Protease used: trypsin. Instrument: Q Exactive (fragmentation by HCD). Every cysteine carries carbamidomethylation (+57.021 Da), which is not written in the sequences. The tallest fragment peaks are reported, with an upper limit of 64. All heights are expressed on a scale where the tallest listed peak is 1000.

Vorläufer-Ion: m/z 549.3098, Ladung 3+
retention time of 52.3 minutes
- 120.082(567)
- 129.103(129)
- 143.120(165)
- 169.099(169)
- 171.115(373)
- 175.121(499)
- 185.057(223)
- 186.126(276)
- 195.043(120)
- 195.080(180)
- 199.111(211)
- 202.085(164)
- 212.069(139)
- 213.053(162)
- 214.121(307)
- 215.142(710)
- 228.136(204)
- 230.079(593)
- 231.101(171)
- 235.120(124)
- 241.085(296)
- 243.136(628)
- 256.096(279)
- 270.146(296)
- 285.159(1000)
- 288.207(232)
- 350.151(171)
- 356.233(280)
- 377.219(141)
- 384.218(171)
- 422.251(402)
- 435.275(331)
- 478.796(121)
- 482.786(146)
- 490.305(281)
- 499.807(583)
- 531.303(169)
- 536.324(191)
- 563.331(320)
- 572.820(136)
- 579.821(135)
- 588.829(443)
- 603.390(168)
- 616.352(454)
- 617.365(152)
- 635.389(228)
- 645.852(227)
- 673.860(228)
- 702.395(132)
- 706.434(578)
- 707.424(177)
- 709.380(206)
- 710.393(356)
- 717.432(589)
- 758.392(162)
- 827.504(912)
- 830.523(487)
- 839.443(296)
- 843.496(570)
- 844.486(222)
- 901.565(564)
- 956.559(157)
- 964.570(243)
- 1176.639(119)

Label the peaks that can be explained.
[(175.121, "y1"), (186.126, "y3-H2O²⁺"), (215.142, "a2"), (243.136, "b2"), (288.207, "y2"), (350.151, "internal-PDH"), (482.786, "y8²⁺"), (531.303, "y9-H2O²⁺"), (579.821, "y10-H2O²⁺"), (588.829, "y10²⁺"), (617.365, "y5"), (645.852, "y11²⁺"), (702.395, "y12²⁺"), (758.392, "y13-NH3²⁺"), (827.504, "y7"), (964.570, "y8"), (1176.639, "y10")]

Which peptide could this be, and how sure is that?
LEINPDHPIVETLR (prob. 0.99)